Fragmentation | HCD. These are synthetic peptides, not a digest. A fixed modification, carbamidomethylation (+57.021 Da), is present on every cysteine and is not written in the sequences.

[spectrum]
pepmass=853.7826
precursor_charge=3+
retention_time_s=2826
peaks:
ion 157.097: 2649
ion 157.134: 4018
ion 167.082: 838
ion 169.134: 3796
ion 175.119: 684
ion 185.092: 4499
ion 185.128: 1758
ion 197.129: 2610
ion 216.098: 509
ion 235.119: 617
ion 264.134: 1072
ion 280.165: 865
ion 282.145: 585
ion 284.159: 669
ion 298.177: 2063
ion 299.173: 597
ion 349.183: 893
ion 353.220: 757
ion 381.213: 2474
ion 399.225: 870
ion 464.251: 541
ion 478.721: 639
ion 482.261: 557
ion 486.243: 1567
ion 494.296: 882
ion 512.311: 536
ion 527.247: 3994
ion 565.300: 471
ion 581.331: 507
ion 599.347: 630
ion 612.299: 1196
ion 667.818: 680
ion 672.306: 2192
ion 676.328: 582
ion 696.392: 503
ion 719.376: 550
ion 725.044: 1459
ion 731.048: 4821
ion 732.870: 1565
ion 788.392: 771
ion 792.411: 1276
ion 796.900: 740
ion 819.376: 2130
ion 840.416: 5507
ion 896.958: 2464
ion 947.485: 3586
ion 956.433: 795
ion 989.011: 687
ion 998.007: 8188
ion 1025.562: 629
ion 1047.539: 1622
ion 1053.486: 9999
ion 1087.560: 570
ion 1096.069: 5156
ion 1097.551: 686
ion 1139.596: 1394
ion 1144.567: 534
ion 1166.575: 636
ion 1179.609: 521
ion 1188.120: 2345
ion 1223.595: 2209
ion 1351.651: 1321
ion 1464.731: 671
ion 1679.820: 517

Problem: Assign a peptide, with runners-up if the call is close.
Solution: {"ALPSPVTTLSQLQGLPHFGEHSSR": "very strong"}

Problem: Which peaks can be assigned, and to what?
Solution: 1053.486 [y9+]; 998.007 [y18++]; 840.416 [y15++]; 1096.069 [y20++]; 185.092 [int. PS]; 157.134 [a2+]; 527.247 [y9++]; 169.134 [int. PV-CO]; 947.485 [y17++]; 157.097 [int. PS-CO]; 197.129 [int. PV]; 381.213 [int. PSPV]; 896.958 [y16++]; 1223.595 [y11+]; 672.306 [y6+]; 819.376 [y7+]; 298.177 [int. LPS]; 185.128 [b2+]; 1047.539 [y19++]; 486.243 [y4+]; 732.870 [y13++]; 1351.651 [y12+]; 792.411 [y22+++]; 612.299 [y11++]; 264.134 [int. PSP-H2O]; 349.183 [y3+]; 399.225 [int. PVTT]; 280.165 [int. LPS-H2O]; 167.082 [int. PS-H2O]; 956.433 [y8+]; 788.392 [y14-NH3++]; 796.900 [y14++]; 175.119 [y1+]; 667.818 [y12-NH3++]; 1464.731 [y13+]; 284.159 [int. SPV]; 478.721 [y8++]; 1166.575 [y10+]; 235.119 [int. PH]; 299.173 [int. LQG]; 282.145 [int. PSP]; 676.328 [y12++]; 1087.560 [y20-NH3++]; 482.261 [int. PSPVT]; 512.311 [int. PVTTL]; 1679.820 [y15+]; 216.098 [int. SQ]